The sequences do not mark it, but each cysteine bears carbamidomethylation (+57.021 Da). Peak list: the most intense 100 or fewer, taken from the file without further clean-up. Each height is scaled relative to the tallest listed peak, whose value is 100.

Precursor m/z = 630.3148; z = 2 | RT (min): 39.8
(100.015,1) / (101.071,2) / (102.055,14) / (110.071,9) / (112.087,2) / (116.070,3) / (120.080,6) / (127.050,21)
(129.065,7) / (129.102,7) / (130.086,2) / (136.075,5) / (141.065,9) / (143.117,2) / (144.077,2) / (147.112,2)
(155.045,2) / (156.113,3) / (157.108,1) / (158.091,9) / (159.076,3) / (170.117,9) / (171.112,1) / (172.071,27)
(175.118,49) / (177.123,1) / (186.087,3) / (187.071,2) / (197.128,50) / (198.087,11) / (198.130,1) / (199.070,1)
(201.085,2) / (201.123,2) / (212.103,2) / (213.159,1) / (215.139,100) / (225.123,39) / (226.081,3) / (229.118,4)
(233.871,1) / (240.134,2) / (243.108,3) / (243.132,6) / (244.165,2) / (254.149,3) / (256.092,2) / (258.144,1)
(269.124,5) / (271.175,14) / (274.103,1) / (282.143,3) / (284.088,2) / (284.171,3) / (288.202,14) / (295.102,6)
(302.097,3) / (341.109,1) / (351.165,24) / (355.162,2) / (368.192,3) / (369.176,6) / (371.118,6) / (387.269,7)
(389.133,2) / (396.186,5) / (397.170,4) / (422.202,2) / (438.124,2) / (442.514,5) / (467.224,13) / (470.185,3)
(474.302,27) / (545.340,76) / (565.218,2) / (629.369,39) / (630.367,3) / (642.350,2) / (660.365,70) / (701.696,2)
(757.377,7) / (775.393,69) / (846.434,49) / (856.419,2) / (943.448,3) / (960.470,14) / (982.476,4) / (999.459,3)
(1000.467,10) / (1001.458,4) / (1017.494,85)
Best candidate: ELGNADDASVIR
Certainty: 0.99
Modifications: none; Mass error: -0.2 ppm; Neutral mass: 1258.615 Da
Peak annotations: 175.118 [y1 +R]; 288.202 [y2 +I]; 387.269 [y3 +V]; 474.302 [y4 +S]; 545.340 [y5 +A]; 660.365 [y6 +D]; 775.393 [y7 +D]; 846.434 [y8 +A]; 960.470 [y9 +N]; 1017.494 [y10 +G]; 243.132 [b2 +EL]; 157.108 [y1-18]; 158.091 [y1-17]; 271.175 [y2-17]; 642.350 [y6-18]; 757.377 [y7-18]; 943.448 [y9-17]; 1000.467 [y10-17]; 225.123 [b2-18]; 282.143 [b3-18]; 396.186 [b4-18]; 397.170 [b4-17]; 467.224 [b5-18]; 102.055 [a1]; 215.139 [a2]; 141.065 [int. AS-18]; 143.117 [int. LG-28]; 144.077 [int. GN-28]; 159.076 [int. AS]; 171.112 [int. LG]; 172.071 [int. GN]; 186.087 [int. NA]; 187.071 [int. AD]; 213.159 [int. VI]; 240.134 [int. ASV-18]; 243.108 [int. GNA]; 256.092 [int. DAS-18]; 258.144 [int. ASV]; 274.103 [int. DAS]; 302.097 [int. ADD]; 112.087 [imm(R-17)]

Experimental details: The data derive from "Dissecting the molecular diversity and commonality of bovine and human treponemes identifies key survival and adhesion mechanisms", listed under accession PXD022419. Sample details: material: cell pellet. Digested with trypsin. Measured on Q Exactive.